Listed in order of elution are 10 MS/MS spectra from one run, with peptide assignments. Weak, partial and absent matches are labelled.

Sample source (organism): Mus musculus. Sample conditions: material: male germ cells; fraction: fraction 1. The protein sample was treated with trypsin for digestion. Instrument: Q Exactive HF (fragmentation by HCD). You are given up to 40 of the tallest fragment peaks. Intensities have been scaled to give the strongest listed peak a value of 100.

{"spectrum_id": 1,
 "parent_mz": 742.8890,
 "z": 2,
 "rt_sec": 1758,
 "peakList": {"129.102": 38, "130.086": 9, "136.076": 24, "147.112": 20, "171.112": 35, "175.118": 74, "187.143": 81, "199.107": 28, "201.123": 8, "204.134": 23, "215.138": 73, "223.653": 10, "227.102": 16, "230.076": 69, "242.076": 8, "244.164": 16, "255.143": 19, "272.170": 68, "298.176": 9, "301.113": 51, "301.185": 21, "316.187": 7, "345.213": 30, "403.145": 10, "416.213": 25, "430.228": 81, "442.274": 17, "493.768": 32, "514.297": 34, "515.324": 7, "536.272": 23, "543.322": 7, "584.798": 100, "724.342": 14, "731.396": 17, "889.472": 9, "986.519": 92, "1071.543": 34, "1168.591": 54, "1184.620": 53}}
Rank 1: TLTPPLNKEEADR picked at isotope +1 (75%); or none of these (25%)
Peak annotations: y1 = 175.118, a2 = 187.143, b2 = 215.138, b3-H2O = 298.176, b3 = 316.187, y9++ = 536.272, y10++ = 584.798, y9 = 1071.543, y10 = 1168.591

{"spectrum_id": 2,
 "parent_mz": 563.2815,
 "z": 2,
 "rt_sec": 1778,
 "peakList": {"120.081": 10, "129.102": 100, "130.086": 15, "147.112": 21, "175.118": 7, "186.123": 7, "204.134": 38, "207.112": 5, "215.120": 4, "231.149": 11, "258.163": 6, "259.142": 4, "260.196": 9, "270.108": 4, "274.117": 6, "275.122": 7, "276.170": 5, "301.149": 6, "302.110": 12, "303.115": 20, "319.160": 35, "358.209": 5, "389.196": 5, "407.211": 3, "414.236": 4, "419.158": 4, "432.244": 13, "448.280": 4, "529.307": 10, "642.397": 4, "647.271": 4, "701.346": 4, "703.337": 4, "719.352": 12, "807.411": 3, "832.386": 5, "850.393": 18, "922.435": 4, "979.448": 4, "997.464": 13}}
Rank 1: KFMGTELN(deam)GK (99%)
Peak annotations: Imm-F = 120.081, y1-H2O = 129.102, y1-NH3 = 130.086, y1 = 147.112, y2-H2O = 186.123, y2 = 204.134, b2-H2O = 258.163, b2-NH3 = 259.142, b2 = 276.170, y3-H2O = 301.149, y3 = 319.160, b3-H2O = 389.196, b3 = 407.211, y4-H2O = 414.236, int(MGTE) = 419.158, y4 = 432.244, y7-H2O = 701.346, y7 = 719.352, b7 = 807.411, y8-H2O = 832.386, y8 = 850.393, b8 = 922.435, b9 = 979.448, y9 = 997.464

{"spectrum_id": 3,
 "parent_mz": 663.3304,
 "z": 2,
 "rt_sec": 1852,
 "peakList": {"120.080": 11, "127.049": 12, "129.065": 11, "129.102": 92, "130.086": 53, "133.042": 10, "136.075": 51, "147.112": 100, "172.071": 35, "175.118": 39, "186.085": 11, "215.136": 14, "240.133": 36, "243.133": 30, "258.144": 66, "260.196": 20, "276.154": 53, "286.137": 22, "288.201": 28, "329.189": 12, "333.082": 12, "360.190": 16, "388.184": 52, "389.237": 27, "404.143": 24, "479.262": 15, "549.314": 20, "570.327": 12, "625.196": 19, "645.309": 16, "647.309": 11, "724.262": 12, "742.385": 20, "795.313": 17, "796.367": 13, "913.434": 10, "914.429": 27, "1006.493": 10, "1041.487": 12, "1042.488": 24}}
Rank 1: GNLGAGNGN(deam)LQGPR (60%); or GNLGAGN(deam)GNLQGPR (10%); or none of these (30%)
Peak annotations (best match): b2 = 172.071, y1 = 175.118, y3 = 329.189, y5 = 570.327, y7 = 742.385, y9 = 913.434, y11 = 1041.487

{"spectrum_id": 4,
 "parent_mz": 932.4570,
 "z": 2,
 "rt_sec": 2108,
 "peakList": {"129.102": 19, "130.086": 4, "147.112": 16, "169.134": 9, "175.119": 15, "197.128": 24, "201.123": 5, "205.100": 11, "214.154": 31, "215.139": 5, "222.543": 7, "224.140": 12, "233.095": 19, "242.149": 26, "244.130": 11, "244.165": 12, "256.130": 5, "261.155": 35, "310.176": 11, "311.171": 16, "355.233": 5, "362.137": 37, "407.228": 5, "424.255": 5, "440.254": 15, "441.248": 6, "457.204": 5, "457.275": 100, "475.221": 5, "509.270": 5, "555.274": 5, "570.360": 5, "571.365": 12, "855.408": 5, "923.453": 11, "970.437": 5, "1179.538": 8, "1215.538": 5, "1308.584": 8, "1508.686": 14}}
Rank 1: QLISLEDEHKDSSAYK picked at isotope +1 (90%)
Peak annotations: y1-H2O = 129.102, y1-NH3 = 130.086, y1 = 147.112, a2 = 214.154, b2-H2O = 224.140, b2 = 242.149, y2 = 310.176, b3 = 355.233, b4-H2O = 424.255, y5 = 555.274, precursor-NH3++ = 923.453, y10 = 1179.538, y11 = 1308.584, y13 = 1508.686

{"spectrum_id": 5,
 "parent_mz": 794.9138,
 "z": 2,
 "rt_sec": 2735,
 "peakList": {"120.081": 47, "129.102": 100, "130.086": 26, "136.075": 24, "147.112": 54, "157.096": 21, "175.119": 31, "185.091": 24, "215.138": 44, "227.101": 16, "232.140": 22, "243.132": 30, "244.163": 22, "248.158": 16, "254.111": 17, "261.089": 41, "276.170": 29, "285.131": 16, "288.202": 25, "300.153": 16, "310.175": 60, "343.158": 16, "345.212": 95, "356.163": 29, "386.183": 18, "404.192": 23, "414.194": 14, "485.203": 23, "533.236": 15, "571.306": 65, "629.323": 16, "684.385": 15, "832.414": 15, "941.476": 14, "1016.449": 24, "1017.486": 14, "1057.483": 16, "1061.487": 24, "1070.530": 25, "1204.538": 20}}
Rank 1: ELFKEQEIPEPTK picked at isotope +1 (99%)
Peak annotations: Imm-F = 120.081, y1-H2O = 129.102, y1-NH3 = 130.086, y1 = 147.112, a2 = 215.138, b2 = 243.132, y2 = 248.158, y3 = 345.212, y5 = 571.306, b5-H2O = 629.323, y6 = 684.385, y8 = 941.476, y9 = 1070.530

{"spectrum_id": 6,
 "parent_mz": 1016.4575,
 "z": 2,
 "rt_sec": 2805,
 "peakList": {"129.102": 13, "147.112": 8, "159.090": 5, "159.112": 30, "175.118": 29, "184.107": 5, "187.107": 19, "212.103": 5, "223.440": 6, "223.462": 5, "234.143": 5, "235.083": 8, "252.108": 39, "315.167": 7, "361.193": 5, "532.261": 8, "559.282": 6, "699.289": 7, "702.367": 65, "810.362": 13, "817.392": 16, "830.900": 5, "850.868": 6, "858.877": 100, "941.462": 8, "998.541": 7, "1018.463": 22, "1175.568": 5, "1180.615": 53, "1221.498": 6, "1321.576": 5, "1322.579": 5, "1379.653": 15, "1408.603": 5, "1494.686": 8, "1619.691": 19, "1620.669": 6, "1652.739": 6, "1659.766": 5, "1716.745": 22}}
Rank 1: NHQSAN(deam)GFFSPGVEAPESR (80%); or none of these (20%)
Peak annotations: y1 = 175.118, b2-NH3 = 235.083, b2 = 252.108, y5 = 559.282, y9 = 941.462, y11 = 1175.568, y13 = 1379.653, y14 = 1494.686, y16 = 1652.739

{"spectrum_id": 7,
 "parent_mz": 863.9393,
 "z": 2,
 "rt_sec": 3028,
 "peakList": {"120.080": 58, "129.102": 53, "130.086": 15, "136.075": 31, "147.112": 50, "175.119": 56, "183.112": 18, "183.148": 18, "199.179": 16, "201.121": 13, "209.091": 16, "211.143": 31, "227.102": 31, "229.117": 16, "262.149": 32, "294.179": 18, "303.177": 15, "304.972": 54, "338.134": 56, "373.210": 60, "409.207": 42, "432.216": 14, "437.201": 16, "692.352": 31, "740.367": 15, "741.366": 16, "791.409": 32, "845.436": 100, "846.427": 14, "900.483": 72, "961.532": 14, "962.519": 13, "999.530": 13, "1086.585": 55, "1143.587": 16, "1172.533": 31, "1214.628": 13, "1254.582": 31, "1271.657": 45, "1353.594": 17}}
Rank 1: EPEVGQSVGALQVEAGR picked at isotope +1 (99%)
Peak annotations: y1 = 175.119, b2-H2O = 209.091, b2 = 227.102, y3 = 303.177, b3-H2O = 338.134, y4 = 432.216, b4-H2O = 437.201, y9 = 900.483, y11 = 1086.585, y12 = 1214.628, y13 = 1271.657

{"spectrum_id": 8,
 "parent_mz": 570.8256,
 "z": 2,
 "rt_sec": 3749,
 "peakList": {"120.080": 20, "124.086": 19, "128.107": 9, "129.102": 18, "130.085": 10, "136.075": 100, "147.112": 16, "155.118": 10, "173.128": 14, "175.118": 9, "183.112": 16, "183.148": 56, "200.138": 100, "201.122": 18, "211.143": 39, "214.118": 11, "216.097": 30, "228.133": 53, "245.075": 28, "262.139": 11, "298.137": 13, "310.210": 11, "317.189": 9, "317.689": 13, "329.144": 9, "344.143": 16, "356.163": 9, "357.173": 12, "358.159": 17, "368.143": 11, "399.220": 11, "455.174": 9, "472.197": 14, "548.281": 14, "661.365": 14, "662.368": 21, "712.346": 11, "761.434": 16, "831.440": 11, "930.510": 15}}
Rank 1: PLVLIDEVDK (70%); or none of these (30%)
Peak annotations: y1-H2O = 129.102, y1-NH3 = 130.085, y1 = 147.112, a2 = 183.148, b2 = 211.143, y2 = 262.139, b3 = 310.210, int(DEV) = 344.143, int(IDE) = 358.159, y7 = 831.440, y8 = 930.510

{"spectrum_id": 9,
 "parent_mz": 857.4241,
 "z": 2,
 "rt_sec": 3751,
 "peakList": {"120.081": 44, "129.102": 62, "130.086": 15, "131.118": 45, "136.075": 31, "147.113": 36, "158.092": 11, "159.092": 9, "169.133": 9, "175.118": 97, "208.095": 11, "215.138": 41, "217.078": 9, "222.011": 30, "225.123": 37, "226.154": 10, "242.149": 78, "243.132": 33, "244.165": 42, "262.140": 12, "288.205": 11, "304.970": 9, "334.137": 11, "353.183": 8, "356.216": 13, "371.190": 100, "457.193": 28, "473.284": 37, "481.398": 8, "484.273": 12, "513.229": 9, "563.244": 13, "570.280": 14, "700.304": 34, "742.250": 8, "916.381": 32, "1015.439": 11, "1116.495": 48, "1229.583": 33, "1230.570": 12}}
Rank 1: LQELLTVSEHWDDK picked at isotope +1 (99%)
Peak annotations: y1-H2O = 129.102, y1-NH3 = 130.086, y1 = 147.113, Imm-W = 159.092, int(LT) = 215.138, b2-NH3 = 225.123, b2 = 242.149, int(EL) = 243.132, y2 = 262.140, b3-H2O = 353.183, int(ELL) = 356.216, b3 = 371.190, b4 = 484.273, y4 = 563.244, y5 = 700.304, y7 = 916.381, y8 = 1015.439, y9 = 1116.495, y10 = 1229.583

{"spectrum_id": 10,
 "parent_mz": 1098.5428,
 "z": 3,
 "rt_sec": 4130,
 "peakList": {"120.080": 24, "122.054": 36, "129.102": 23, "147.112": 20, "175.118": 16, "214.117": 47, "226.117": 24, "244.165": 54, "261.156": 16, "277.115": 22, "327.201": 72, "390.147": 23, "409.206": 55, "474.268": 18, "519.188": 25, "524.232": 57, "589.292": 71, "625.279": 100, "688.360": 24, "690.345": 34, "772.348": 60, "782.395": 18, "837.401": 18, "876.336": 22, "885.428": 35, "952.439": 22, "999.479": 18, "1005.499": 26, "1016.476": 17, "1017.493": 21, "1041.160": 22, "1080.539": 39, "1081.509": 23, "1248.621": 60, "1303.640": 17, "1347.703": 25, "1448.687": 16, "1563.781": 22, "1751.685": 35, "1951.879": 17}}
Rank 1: VAPQHASADEVVVSEAESHVSGVSMVVPSTER picked at isotope +3 (60%); or none of these (40%)
Peak annotations: y1 = 175.118, y5 = 589.292, y6 = 688.360, y9 = 1005.499, y12 = 1248.621